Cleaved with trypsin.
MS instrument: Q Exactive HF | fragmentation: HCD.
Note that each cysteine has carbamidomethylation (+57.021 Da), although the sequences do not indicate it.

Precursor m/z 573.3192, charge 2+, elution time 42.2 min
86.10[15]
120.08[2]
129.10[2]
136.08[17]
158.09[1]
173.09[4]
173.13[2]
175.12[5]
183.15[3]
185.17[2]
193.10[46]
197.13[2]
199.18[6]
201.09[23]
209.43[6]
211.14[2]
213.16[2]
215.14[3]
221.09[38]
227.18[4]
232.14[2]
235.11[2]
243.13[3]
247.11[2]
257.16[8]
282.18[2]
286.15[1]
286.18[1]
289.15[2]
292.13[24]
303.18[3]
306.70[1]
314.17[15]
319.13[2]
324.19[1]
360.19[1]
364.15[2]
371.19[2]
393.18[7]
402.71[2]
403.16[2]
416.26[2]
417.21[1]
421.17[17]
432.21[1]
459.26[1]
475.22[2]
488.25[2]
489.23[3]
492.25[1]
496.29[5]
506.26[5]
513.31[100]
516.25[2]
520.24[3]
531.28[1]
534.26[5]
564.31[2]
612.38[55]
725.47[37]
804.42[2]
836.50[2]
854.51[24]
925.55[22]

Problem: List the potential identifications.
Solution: GYAEIVPIAGR
Probability: 0.99

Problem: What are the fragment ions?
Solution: {"L/I immonium": 86.10, "Y immonium": 136.08, "y_1-17": 158.09, "int(AE-28)": 173.09, "y_1": 175.12, "int(PI-28)": 183.15, "int(IV-28)": 185.17, "a_2": 193.10, "int(VP)": 197.13, "int(AE)": 201.09, "int(PI)": 211.14, "int(IV)": 213.16, "int(EI-28)": 215.14, "b_2": 221.09, "y_2": 232.14, "int(YA)": 235.11, "int(EI)": 243.13, "y_5(2+)": 257.16, "int(PIA)": 282.18, "y_3-17": 286.15, "b_3": 292.13, "y_3": 303.18, "y_6(2+)": 306.70, "int(AEI)": 314.17, "int(YAE)": 364.15, "a_4": 393.18, "b_4-18": 403.16, "y_4": 416.26, "b_4": 421.17, "y_5-17": 496.29, "a_5": 506.26, "y_5": 513.31, "b_5-18": 516.25, "b_5": 534.26, "precursor-18(2+)": 564.31, "y_6": 612.38, "y_7": 725.47, "y_8-18": 836.50, "y_8": 854.51, "y_9": 925.55}

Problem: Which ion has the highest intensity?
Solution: Peak at m/z 513.31, assigned y_5: the last 5 residues (PIAGR), charge 1+.